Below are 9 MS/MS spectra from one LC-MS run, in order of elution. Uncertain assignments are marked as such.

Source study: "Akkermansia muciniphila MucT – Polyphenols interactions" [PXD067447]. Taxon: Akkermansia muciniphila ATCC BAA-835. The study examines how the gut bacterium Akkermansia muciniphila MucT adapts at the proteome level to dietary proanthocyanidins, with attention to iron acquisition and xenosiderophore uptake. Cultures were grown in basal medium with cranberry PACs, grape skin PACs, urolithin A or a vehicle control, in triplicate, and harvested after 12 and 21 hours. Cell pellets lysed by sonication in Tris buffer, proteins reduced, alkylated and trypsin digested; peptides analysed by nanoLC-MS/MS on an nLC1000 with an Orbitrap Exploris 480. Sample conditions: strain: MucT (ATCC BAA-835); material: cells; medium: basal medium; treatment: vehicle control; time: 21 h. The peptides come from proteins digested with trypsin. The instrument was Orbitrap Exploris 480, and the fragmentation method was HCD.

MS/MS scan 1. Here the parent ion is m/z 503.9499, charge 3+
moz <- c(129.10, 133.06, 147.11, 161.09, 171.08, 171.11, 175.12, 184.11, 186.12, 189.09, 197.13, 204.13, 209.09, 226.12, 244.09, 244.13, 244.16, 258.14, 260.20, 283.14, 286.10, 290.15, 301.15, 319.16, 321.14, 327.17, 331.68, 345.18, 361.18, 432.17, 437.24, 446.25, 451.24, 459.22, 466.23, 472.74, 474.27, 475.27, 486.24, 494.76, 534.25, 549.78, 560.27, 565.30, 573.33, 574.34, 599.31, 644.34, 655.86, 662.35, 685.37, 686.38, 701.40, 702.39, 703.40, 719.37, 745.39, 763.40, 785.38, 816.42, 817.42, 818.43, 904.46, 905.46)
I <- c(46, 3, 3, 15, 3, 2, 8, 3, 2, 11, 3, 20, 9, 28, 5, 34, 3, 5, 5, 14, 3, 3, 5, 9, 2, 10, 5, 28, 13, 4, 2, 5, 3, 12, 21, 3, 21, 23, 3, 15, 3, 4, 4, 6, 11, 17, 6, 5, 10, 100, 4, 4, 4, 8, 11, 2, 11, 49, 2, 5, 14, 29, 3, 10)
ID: no confident match
Part of the spectrum fits: TSDQVLADR/2 at m/z 502.75, with y1 175.12, b2 189.09, y2 290.15, y3 361.18, b4 432.17, y4 474.27, y5 573.33, y6 701.40, y7 816.42

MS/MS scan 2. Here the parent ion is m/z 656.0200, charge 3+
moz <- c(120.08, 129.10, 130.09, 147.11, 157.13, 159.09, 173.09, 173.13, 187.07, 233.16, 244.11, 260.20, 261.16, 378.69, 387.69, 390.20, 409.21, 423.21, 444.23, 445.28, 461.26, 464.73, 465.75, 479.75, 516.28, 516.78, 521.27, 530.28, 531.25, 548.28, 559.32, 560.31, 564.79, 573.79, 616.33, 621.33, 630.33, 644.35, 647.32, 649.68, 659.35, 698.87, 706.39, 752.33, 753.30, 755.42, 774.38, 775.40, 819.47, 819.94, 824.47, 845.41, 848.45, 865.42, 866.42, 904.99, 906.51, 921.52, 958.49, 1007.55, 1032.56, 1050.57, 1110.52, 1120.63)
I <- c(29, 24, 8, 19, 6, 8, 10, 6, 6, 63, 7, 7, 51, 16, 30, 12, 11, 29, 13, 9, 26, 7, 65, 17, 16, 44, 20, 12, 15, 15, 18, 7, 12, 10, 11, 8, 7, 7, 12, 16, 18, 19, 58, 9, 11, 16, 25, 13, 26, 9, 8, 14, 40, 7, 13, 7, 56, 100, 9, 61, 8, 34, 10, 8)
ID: no confident match

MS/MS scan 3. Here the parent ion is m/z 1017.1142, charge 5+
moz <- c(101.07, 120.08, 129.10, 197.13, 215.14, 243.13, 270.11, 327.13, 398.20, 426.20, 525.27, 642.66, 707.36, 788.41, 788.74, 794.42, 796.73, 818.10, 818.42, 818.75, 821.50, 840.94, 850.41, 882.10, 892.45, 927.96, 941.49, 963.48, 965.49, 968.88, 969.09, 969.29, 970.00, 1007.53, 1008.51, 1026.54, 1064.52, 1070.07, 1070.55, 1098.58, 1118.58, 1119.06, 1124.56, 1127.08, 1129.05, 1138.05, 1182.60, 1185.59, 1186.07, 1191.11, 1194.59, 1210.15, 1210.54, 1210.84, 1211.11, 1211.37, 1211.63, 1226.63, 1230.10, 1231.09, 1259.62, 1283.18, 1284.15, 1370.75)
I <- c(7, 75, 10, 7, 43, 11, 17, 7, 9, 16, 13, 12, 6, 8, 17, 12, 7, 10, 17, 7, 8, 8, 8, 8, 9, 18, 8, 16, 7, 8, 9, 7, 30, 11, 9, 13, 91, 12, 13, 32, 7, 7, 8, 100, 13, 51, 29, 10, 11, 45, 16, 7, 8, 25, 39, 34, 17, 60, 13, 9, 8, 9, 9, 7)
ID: no confident match

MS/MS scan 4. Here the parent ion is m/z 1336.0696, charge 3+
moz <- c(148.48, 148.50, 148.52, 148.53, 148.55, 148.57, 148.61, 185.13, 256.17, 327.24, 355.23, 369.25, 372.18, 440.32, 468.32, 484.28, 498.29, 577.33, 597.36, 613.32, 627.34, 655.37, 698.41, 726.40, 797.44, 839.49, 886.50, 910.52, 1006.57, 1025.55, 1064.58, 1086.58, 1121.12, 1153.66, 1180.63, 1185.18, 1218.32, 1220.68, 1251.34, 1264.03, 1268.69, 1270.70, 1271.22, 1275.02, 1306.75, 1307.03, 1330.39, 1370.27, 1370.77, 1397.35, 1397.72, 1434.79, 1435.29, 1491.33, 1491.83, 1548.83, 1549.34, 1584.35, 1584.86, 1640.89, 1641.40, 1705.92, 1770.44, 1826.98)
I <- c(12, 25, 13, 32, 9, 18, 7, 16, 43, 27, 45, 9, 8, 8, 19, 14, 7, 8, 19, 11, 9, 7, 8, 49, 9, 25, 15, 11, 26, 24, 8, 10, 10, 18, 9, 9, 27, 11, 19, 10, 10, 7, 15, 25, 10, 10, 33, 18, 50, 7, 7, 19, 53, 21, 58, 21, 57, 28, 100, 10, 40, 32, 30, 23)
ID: no confident match

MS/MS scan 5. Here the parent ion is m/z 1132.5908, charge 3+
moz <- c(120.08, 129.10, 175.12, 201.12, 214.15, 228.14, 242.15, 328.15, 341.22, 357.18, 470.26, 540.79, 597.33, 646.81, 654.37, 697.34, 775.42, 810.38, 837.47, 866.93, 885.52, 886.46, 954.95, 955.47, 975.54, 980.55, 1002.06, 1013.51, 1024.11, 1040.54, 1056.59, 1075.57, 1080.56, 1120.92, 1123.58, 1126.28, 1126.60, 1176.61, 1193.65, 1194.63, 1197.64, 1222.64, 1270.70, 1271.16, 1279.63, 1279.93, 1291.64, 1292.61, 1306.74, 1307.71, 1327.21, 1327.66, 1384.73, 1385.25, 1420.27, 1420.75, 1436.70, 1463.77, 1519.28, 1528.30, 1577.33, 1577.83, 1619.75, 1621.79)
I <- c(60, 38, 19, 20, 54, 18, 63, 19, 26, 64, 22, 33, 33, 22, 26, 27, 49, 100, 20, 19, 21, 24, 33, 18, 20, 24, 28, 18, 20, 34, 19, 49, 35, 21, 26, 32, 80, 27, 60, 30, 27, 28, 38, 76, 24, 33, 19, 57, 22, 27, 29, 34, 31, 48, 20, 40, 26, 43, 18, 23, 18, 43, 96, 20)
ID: unidentified

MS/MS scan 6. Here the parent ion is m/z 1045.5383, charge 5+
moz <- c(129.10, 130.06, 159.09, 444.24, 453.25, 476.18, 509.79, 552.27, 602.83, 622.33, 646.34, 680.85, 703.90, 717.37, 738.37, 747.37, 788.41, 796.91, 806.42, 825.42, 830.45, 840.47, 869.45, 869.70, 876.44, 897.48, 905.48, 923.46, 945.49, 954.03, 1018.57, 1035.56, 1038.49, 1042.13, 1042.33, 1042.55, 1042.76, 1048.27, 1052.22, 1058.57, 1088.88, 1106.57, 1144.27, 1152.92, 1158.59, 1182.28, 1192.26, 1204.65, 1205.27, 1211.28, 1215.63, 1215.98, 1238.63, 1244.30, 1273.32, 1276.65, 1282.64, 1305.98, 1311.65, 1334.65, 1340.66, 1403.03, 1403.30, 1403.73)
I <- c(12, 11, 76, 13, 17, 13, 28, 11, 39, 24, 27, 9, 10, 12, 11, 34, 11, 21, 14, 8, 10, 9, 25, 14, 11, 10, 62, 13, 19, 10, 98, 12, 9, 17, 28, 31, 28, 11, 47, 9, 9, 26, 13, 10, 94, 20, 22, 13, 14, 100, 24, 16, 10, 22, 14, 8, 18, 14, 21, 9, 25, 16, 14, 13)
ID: no peptide assigned

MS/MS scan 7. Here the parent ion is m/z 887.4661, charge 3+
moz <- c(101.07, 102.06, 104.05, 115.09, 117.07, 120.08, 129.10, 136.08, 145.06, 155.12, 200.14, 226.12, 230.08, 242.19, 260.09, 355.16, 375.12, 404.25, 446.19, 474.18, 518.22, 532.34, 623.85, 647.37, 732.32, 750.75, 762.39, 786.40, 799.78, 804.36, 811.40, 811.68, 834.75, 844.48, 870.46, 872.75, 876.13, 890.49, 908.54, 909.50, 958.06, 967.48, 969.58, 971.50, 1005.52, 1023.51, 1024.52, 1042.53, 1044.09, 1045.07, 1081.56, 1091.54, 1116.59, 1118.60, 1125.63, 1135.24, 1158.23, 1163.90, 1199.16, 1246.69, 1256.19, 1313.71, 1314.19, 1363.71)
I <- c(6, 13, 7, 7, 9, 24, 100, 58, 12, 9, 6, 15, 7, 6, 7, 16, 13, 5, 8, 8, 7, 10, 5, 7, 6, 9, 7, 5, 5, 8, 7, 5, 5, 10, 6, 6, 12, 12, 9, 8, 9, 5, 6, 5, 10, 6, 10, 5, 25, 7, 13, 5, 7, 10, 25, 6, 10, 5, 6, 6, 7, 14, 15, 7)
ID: unassigned

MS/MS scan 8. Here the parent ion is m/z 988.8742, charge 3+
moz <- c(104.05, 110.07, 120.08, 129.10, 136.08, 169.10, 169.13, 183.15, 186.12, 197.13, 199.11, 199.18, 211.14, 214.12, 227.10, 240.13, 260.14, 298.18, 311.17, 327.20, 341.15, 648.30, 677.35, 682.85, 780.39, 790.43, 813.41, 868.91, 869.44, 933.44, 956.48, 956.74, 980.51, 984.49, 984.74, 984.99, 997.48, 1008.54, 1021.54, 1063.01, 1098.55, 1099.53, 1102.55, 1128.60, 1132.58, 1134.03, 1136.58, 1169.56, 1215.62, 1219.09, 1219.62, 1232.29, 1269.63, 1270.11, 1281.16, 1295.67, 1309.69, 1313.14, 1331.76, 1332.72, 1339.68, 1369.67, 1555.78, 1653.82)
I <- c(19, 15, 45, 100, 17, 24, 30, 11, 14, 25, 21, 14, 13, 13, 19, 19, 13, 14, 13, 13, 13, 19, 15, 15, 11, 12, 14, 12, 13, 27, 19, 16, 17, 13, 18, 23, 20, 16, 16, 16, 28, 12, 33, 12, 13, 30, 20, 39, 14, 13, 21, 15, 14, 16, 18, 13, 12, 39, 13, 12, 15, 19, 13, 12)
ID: NVLIENNVFKTFDVPLLFAISTDNLK, tentative
Ion assignments:
y1-H2O	129.10
imm. F	120.08
y9	1008.54
y6	677.35
a2	186.12
b3	327.20
y12	1331.76
b2	214.12
y7	790.43
b7-NH3	780.39

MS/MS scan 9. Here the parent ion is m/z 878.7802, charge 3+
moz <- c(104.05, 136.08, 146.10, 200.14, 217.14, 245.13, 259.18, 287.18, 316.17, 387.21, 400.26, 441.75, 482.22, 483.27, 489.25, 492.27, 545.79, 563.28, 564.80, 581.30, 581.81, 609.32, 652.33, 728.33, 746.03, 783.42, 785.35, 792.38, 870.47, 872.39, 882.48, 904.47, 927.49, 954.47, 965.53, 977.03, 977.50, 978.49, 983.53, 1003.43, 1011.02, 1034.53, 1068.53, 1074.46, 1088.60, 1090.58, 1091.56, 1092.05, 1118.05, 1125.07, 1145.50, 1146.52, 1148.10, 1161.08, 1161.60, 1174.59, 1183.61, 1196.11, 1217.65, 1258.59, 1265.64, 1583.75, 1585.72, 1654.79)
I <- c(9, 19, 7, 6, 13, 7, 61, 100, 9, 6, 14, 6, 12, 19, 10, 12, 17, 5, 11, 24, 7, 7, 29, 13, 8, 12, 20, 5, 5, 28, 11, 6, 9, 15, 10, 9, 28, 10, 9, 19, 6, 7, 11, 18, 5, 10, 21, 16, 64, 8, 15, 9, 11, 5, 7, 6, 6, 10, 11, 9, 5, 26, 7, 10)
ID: unassigned